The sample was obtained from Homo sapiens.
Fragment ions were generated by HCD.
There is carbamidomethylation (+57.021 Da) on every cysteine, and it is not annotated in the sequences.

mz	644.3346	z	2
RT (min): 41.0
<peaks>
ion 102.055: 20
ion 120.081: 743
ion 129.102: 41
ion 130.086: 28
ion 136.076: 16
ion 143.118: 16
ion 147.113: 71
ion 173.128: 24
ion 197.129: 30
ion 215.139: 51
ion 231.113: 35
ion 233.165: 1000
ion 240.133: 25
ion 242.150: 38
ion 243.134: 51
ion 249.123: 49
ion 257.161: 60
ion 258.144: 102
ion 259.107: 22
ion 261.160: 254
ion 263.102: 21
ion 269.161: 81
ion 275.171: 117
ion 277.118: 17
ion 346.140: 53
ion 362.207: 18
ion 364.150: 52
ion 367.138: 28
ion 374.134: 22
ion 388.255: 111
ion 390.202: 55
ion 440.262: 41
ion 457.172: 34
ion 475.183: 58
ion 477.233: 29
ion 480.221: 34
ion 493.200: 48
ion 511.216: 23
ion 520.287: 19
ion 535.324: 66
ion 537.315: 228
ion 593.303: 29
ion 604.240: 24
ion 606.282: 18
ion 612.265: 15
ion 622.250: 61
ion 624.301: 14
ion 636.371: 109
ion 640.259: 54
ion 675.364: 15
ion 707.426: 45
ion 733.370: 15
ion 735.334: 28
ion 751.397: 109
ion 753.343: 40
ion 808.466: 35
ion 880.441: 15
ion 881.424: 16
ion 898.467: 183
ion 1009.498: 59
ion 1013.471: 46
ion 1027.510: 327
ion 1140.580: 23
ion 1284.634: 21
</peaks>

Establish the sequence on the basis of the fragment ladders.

Precursor m/z 644.3346, charge 2+, neutral mass 1286.655 Da.

The y-ion series, read from the C-terminus, with a start of 19.018 (water plus a proton):
y1 147.113: +128.095 = K
y2 275.171: +128.058 = Q
y3 388.255: +113.084 = L/I
y4 535.324: +147.069 = F
y5 636.371: +101.047 = T
y6 751.397: +115.026 = D
y7 898.467: +147.070 = F
y8 1027.510: +129.043 = E
Last y ion to MH+: 260.15 = a gap that could be F + L/I

Stepping through the b ions from the N-terminus, beginning from a proton (1.007):
b2 261.160: +260.153 = a gap that could be F + L/I
b3 390.202: +129.042 = E
b? 753.343: +363.141 = a stretch of undetermined residues

That gives [260.153]EFDTFLQK; these steps do not settle the rest. L is written for L/I.

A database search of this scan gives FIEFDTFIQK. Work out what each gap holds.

- FI: calculated 260.152, observed 260.153
Its calculated mass is 1286.655 Da, and the precursor gives 1286.655.

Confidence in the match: very strong
Matched peaks: 102.06 -> Imm-E, 120.08 -> Imm-F, 129.10 -> y1-H2O, 130.09 -> y1-NH3, 147.11 -> y1, 215.14 -> internal IE-CO, 231.11 -> internal TF-H2O, 233.17 -> a2, 242.15 -> internal IQ, 243.13 -> internal IE, 249.12 -> internal TF, 257.16 -> y2-H2O, 258.14 -> y2-NH3, 259.11 -> internal EF-H2O, 261.16 -> b2, 263.10 -> internal FD, 275.17 -> y2, 277.12 -> internal EF, 346.14 -> internal FDT-H2O, 362.21 -> a3, 364.15 -> internal FDT, 388.26 -> y3, 390.20 -> b3, 477.23 -> internal DTFI, 511.22 -> internal FDTF, 535.32 -> y4, 636.37 -> y5, 735.33 -> b6-H2O, 751.40 -> y6, 753.34 -> b6, 898.47 -> y7, 1009.50 -> y8-H2O, 1027.51 -> y8